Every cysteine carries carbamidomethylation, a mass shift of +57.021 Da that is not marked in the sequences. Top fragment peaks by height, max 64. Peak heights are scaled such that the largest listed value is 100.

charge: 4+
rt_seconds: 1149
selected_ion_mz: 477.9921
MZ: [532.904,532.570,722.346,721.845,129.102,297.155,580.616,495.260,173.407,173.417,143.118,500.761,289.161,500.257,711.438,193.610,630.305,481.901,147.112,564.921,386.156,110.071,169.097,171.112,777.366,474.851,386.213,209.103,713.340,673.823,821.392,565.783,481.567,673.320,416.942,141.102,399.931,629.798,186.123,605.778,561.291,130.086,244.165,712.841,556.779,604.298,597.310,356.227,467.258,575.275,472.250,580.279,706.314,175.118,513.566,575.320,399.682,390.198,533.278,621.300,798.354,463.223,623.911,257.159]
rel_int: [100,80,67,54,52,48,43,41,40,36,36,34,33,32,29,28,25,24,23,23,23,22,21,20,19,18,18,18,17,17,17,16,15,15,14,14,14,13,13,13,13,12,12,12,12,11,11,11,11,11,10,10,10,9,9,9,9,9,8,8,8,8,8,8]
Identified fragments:
- y1-H2O, 129.10
- y1-NH3, 130.09
- a2, 143.12
- y1, 147.11
- b2, 171.11
- int. PAQ, 297.16
- y3, 390.20
- b5, 467.26
- y8++, 472.25
- y13+++, 481.57
- y13+++ isotope, 481.90
- y9++, 500.76
- y16+++, 580.28
- y11++, 629.80
- b13-NH3++, 630.31
- y12++, 673.32
- y12++ isotope, 673.82
- y13-H2O++, 712.84
- y13-H2O++ isotope, 713.34
- y13++, 721.85
- y13++ isotope, 722.35
- y14-NH3++, 777.37
- y15++, 821.39
Proposed peptide: VAPAQPSEEGPGRKDENK
Confidence in the match: 0.99
Modifications: none
Precursor mass error: +2.9 ppm
Explained intensity: 39%
Bond coverage: 9 of 17
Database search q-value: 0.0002
Protein match: Eukaryotic translation initiation factor 4B (EIF4B, P23588)
Protein's organism: Homo sapiens
Neutral mass: 1907.939 Da
Residues whose order the peaks leave open: V1-A2, A4-Q5, P11-D15, E16-N17

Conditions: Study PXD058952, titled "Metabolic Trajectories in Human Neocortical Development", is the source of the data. The specimen is from Homo sapiens. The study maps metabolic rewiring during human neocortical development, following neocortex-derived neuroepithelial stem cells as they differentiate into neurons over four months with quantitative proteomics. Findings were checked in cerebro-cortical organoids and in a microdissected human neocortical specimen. Enzyme: trypsin. MS/MS on Orbitrap Fusion, fragmentation by HCD.